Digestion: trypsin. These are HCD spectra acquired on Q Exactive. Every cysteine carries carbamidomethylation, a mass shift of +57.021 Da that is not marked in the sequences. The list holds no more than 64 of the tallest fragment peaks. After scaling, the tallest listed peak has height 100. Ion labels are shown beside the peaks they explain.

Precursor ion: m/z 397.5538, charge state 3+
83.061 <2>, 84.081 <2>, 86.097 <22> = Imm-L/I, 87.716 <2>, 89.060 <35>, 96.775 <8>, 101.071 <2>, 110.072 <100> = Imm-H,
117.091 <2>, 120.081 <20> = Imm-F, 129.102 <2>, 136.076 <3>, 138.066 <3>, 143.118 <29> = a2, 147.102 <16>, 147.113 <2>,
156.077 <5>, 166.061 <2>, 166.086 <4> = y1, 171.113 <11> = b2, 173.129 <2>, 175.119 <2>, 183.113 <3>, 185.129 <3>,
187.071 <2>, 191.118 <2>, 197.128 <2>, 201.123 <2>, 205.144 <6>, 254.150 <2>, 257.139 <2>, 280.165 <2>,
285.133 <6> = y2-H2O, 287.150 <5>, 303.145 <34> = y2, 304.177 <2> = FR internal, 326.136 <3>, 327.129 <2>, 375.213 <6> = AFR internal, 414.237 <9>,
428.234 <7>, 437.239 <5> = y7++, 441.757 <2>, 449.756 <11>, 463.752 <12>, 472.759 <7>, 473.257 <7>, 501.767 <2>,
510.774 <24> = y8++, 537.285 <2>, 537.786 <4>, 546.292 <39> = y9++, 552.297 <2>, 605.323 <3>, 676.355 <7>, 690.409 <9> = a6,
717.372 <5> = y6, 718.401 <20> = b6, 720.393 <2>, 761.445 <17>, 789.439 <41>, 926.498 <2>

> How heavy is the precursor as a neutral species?
1189.640 Da. Working: subtract the proton mass 1.00728 from the m/z, then multiply by 3.

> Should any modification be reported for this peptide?
No, none.

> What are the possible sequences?
VAFRPFGIHF (prob. 0.99)